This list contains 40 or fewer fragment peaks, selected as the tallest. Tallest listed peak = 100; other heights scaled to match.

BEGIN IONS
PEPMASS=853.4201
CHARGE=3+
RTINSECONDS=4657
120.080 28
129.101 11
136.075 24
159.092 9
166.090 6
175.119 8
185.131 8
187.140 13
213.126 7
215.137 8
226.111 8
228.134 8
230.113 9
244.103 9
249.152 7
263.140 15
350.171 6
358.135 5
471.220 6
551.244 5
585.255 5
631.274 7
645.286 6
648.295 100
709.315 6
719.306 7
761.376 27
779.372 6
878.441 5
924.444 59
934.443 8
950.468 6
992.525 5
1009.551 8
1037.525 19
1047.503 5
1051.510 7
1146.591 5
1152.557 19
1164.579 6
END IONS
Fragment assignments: 136.08 is imm Y | 175.12 is y1 | 215.14 is b2 | 228.13 is LN internal | 358.14 is NQD internal | 471.22 is LNQD internal | 551.24 is y5 | 631.27 is y6-NH3 | 648.30 is y6 | 761.38 is y7 | 924.44 is y8 | 934.44 is b9-H2O | 1037.53 is y9 | 1051.51 is b10 | 1146.59 is b11-H2O | 1152.56 is y10 | 1164.58 is b11
Matches:
- TLGYLMDGTVLNQDIYIPMGGMR	0.90
Modifications: none
Calculated monoisotopic mass: 2557.2379 Da
Intensity explained: 62%
Measured neutral mass: 2557.238 Da
Residues the ladder does not order: T1-L2, G3-V10, N12-Q13, M19-M22

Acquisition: Proteolysis was carried out with trypsin.